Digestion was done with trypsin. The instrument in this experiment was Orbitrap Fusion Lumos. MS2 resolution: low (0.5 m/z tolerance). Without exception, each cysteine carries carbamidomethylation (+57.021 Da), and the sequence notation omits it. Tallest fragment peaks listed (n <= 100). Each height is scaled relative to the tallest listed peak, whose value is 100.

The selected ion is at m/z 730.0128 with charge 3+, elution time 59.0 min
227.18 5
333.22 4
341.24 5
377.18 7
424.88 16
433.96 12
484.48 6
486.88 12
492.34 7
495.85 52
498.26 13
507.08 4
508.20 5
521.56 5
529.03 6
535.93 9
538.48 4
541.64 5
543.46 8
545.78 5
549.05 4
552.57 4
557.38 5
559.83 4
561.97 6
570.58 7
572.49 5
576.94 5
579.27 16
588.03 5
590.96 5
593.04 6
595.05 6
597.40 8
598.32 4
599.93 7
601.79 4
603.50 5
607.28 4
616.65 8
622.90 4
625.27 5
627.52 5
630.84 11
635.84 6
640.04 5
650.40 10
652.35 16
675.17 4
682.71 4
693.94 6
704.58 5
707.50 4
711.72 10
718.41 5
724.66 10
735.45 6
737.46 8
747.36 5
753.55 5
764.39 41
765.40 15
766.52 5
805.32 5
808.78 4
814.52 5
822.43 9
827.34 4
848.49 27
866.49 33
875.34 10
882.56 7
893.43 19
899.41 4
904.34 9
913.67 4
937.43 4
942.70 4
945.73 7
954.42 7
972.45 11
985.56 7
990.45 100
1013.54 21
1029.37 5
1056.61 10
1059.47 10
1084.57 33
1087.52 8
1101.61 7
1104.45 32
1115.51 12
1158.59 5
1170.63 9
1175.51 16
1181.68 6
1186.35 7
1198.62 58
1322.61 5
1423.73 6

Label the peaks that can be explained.
227.18  b2-NH3
377.18  y3
424.88  b8-H2O++
433.96  b8++
492.34  y4
495.85  y9++
579.27  y5
599.93  b11++
650.40  y6
652.35  b6
764.39  y7
848.49  b8-H2O
866.49  b8
875.34  y8-H2O
893.43  y8
972.45  y9-H2O
990.45  y9
1013.54  b9
1056.61  a10
1084.57  b10
1104.45  y10
1170.63  a11
1175.51  y11
1198.62  b11
1322.61  y12
1423.73  y13

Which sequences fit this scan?
SRGFGFITFANPENASDAMR (prob. 0.99)